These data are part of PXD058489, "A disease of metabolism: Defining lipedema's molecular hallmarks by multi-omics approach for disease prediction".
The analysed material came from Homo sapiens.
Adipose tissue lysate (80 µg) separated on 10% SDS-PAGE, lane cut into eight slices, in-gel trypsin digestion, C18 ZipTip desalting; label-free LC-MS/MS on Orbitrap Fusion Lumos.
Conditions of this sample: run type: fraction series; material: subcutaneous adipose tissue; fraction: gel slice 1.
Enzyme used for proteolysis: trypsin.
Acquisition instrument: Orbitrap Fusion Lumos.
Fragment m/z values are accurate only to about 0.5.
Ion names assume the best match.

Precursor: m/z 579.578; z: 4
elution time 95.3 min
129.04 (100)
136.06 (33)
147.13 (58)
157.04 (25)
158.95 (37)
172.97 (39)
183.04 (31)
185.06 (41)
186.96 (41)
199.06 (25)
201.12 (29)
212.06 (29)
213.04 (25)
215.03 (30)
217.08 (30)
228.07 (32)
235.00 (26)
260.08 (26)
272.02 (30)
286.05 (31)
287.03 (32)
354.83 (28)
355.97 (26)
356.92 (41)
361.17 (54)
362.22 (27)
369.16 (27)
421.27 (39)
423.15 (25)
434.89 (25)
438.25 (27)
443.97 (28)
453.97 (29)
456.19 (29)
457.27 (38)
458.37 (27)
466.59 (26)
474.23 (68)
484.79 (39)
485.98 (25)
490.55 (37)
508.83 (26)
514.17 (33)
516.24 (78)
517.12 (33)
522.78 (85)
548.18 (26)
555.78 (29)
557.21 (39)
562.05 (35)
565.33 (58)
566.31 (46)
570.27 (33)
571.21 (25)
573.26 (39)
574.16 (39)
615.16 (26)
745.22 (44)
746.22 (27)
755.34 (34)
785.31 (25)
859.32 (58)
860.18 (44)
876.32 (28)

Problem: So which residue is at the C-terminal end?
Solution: Lysine, i.e. K.

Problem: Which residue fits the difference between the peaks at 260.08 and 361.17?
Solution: The gap is 101.09, which matches threonine (T), residue mass 101.05.

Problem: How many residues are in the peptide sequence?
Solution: It contains 22 residues.

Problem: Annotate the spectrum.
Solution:
y(1) +K	147.13
y(2) +I	260.08
y(3) +T	361.17
y(4) +I	474.23
y(5) +V	573.26
y(7) +GD	745.22
y(8) +N	859.32
b(2) +KV	228.07
b(6)	574.16
b(9)^2+ +KPN	457.27
b(10)^2+ +M	522.78
y(4)-H2O	456.19
y(7) 13C	746.22

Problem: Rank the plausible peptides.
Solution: KVAGM(ox)AKPNMIISVNGDVITIK [95%]